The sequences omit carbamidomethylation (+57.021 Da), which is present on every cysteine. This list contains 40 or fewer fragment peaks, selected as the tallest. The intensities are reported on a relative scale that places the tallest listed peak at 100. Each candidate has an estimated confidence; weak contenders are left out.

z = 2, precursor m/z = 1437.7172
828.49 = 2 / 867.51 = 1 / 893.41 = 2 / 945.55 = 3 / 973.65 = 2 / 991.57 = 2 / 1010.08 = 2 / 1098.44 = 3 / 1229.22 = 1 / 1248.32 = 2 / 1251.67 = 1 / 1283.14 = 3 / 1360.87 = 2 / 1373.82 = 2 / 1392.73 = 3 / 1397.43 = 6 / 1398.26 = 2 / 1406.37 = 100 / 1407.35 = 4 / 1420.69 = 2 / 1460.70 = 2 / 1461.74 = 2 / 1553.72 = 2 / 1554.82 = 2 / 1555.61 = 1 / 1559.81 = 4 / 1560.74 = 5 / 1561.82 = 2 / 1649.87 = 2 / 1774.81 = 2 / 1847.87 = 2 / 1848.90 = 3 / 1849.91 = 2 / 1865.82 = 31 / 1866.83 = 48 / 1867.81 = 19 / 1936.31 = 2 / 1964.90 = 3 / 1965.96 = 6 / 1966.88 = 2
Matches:
#1 YM[+15.9949]ATSQVLVPSKDVLQGTEEYLVCK | low
Fragment annotation:
- y(9), 1098.44
- y(12)-H2O, 1420.69
- y(16)-NH3, 1848.90
- y(16)-NH3 isotope, 1849.91
- y(16), 1865.82
- y(17), 1964.90

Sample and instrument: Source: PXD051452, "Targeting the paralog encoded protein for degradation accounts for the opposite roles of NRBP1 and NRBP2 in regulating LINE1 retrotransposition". The sample is from Homo sapiens. CHAPS lysis, anti-NRBP1/2 or IgG immunoprecipitation on Protein G Dynabeads, 4–12% Bis-Tris gel, in-gel trypsin digestion; nanoLC C18 on LTQ Orbitrap XL (TOP5) or Orbitrap Elite (TOP25), data-dependent acquisition. Recorded for this sample: strain: MCF-7; material: cells; extract: immunoprecipitate, in-gel trypsin digest. Digestion of the proteins employed trypsin. Low-resolution MS/MS; allow 0.5 m/z on fragment masses.